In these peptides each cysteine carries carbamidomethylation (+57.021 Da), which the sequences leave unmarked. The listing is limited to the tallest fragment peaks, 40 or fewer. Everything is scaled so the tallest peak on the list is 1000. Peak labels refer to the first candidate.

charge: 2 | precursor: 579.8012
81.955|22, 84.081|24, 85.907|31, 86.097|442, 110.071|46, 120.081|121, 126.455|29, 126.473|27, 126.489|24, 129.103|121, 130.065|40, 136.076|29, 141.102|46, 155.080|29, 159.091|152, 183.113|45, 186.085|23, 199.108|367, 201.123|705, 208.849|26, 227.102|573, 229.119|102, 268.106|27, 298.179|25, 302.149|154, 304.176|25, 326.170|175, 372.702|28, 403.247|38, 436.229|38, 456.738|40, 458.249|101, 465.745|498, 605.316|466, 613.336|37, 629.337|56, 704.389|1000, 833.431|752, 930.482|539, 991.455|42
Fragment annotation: 704.389 y5; 833.431 y6; 201.123 a2; 227.102 internal-PE; 930.482 y7; 465.745 y7^2+; 605.316 y4; 86.097 immonium L/I; 199.108 internal-PE-28; 326.170 b3; 302.149 y2; 159.091 immonium W; 120.081 immonium F; 229.119 b2; 458.249 y3; 629.337 internal-PEVFR; 456.738 y7-18^2+; 403.247 internal-VFR; 298.179 a3; 304.176 internal-FR
Candidates:
* DLPEVFRPW 99%
Share of listed intensity explained: 90%
Bond coverage: 6 of 8
From protein: Phenol 2-monooxygenase (SMACR_03046, A0A8S8ZU06)
Protein's organism: Sordaria macrospora

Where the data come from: Source species: Sordaria macrospora. Sample details: strain: R19027 (wild type); genotype: wild type; genome: PRJNA391581; material: mycelium; time: 7 days; medium: BMM liquid medium; method: trypsin digestion, pH 8. Proteins were digested with trypsin.